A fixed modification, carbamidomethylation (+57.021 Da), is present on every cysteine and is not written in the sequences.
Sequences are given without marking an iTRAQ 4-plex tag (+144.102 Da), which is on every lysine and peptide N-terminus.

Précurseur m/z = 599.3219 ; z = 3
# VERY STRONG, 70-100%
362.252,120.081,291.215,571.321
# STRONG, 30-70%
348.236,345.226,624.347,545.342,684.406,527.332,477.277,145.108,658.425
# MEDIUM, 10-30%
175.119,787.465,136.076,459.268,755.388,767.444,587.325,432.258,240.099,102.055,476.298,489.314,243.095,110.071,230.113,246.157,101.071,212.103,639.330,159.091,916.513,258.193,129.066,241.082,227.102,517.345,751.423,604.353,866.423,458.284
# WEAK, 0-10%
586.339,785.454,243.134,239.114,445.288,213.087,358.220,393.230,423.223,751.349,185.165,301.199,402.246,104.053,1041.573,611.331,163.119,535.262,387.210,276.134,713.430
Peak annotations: y1+ at 291.215; y2+ at 362.252; y3+ at 477.277; y4+ at 624.347; y5+ at 755.388; b1+ at 246.157; b2+ at 345.226; b4+ at 571.321; b5+ at 684.406; b6+ at 785.454; b8+ at 1041.573; y3-H2O+ at 459.268; y6-NH3+ at 866.423; b6-H2O+ at 767.444; int. TQ-H2O at 212.103; int. PE at 227.102; int. TQ at 230.113; int. EL at 243.134; imm Q at 101.071; imm E at 102.055; imm M at 104.053; imm F at 120.081; tag ion at 145.108
Proposed peptide: TVPELTQQMFDAK
ID confidence: high
Theoretical neutral mass: 1794.9430 Da
Share of listed intensity explained: 54%
Backbone bonds with an ion: 10 of 12
Specificity: one end was not made by the enzyme

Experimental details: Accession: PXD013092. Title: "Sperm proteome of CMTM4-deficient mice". In terms of species, the sample is from Mus musculus. The sample: material: sperm; itraq mix: Cmtm4 knockout and wild type. The protease here was trypsin. The experiment used Q Exactive as its mass spectrometer.